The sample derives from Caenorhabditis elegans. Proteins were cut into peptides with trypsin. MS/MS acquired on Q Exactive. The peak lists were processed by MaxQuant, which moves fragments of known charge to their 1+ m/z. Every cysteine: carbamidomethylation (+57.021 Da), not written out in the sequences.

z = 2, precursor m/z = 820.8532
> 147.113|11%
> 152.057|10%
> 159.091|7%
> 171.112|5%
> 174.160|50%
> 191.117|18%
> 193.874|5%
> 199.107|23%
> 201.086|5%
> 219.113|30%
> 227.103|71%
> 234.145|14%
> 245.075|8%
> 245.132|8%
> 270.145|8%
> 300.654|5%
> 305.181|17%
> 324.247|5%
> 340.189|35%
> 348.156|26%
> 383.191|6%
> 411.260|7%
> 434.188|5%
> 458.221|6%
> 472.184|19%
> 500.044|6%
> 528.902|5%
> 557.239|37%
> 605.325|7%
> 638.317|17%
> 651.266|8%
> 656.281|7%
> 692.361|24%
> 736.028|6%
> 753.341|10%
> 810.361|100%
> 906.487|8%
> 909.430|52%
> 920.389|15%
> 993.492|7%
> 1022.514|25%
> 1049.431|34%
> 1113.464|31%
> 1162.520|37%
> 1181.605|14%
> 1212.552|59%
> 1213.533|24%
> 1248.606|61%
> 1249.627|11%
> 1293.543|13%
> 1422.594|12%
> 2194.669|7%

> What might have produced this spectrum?
FAEMLEDLEEDDGK
Match probability: 0.99

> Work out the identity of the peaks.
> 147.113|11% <y1>
> 152.057|10% <?>
> 159.091|7% <?>
> 171.112|5% <?>
> 174.160|50% <?>
> 191.117|18% <a2>
> 193.874|5% <?>
> 199.107|23% <?>
> 201.086|5% <?>
> 219.113|30% <b2>
> 227.103|71% <?>
> 234.145|14% <?>
> 245.075|8% <?>
> 245.132|8% <?>
> 270.145|8% <?>
> 300.654|5% <?>
> 305.181|17% <?>
> 324.247|5% <?>
> 340.189|35% <?>
> 348.156|26% <b3>
> 383.191|6% <?>
> 411.260|7% <?>
> 434.188|5% <y4>
> 458.221|6% <?>
> 472.184|19% <?>
> 500.044|6% <?>
> 528.902|5% <?>
> 557.239|37% <?>
> 605.325|7% <?>
> 638.317|17% <?>
> 651.266|8% <?>
> 656.281|7% <?>
> 692.361|24% <?>
> 736.028|6% <?>
> 753.341|10% <?>
> 810.361|100% <?>
> 906.487|8% <?>
> 909.430|52% <?>
> 920.389|15% <y8>
> 993.492|7% <?>
> 1022.514|25% <?>
> 1049.431|34% <y9>
> 1113.464|31% <?>
> 1162.520|37% <y10>
> 1181.605|14% <?>
> 1212.552|59% <?>
> 1213.533|24% <?>
> 1248.606|61% <?>
> 1249.627|11% <?>
> 1293.543|13% <y11>
> 1422.594|12% <y12>
> 2194.669|7% <?>